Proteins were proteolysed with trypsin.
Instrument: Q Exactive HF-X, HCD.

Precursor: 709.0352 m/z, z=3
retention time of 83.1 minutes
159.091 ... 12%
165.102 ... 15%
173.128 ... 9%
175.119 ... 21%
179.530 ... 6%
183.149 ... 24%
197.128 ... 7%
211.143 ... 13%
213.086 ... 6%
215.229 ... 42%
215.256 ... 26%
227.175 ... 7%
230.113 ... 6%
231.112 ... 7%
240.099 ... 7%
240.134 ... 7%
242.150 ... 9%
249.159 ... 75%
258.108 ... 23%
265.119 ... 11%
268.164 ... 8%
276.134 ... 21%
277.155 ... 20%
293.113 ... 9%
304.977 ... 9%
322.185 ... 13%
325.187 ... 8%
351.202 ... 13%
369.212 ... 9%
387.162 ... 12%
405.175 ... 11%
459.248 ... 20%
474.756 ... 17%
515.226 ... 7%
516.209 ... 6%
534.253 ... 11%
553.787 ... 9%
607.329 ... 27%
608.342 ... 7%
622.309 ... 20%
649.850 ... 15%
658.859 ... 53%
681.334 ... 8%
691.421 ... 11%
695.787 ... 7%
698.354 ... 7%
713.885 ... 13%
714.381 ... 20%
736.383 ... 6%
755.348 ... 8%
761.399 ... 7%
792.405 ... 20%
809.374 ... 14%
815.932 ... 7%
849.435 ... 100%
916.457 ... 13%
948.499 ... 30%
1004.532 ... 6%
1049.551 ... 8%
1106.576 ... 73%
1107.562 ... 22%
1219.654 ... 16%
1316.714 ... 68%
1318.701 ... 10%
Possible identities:
1. YLQEFQPLGTVGGLYHFR 99%
Mods: none
Elemental formula: C101H145N25O26
Intensity explained: 70%
Cleavages seen: 14 of 17
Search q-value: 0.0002
Observed mass: 2124.084 Da
Order taken from the database: Y1-L2, Q3-E4, G13-L14
Identified fragments:
y7	849.435
a2	249.159
y10	1106.576
y12	1316.714
y12 2+	658.859
y8	948.499
internal PL-CO	183.149
internal QE	258.108
internal FQ	276.134
y1	175.119
y4	622.309
y3	459.248
b2	277.155
y13-NH3 2+	714.381
y6	792.405
y8 2+	474.756
y11	1219.654
y12-H2O 2+	649.850
b6	809.374
y13-H2O 2+	713.885
y16-NH3 2+	916.457
internal PL	211.143
y2	322.185
internal QEF	405.175
b4	534.253
internal PLGT	369.212
internal LQ	242.150
y10 2+	553.787
y9	1049.551
b5	681.334
internal PLG	268.164
internal QE-H2O	240.099
internal QE-CO	230.113